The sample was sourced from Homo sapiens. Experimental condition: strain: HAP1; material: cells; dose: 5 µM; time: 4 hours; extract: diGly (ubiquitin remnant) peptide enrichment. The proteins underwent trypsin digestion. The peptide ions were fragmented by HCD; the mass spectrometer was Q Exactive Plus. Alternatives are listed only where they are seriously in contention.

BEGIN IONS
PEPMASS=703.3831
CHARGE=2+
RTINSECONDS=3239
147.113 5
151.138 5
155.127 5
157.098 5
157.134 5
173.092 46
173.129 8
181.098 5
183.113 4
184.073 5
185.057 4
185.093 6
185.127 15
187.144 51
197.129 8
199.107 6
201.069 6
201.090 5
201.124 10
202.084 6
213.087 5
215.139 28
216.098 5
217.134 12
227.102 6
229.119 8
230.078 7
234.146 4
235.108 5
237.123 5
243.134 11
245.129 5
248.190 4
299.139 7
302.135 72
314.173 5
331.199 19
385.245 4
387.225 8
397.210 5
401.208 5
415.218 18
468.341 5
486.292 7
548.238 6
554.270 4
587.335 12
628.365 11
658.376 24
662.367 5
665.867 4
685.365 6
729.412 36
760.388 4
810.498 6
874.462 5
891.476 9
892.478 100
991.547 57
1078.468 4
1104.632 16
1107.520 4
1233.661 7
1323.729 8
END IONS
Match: TAEIVYAATTSLR(+10.01)
Chance of being right: 99%
Competing matches: none found
Modified residues: a heavy SILAC label on R13 | Chemical formula: C55[13C]6H102N12[15N]4O21 | Calculated monoisotopic mass: 1404.7488 Da | Mass error: +2.0 ppm | Matched intensity: 63% | Bond coverage: 10 of 12 | Taxon: Homo sapiens | Order taken from the database: T1-A2, S11-L12
Peaks accounted for: 173.092 [b2], 173.129 [int SL-CO], 183.113 [int SL-H2O], 185.127 [y1], 201.124 [int SL], 215.139 [int EI-CO], 235.108 [int YA], 243.134 [int EI], 302.135 [b3], 314.173 [int AEI], 385.245 [y3], 387.225 [a4], 397.210 [b4-H2O], 415.218 [b4], 486.292 [y4], 587.335 [y5], 658.376 [y6], 729.412 [y7], 874.462 [y8-H2O], 892.478 [y8], 991.547 [y9], 1104.632 [y10], 1233.661 [y11]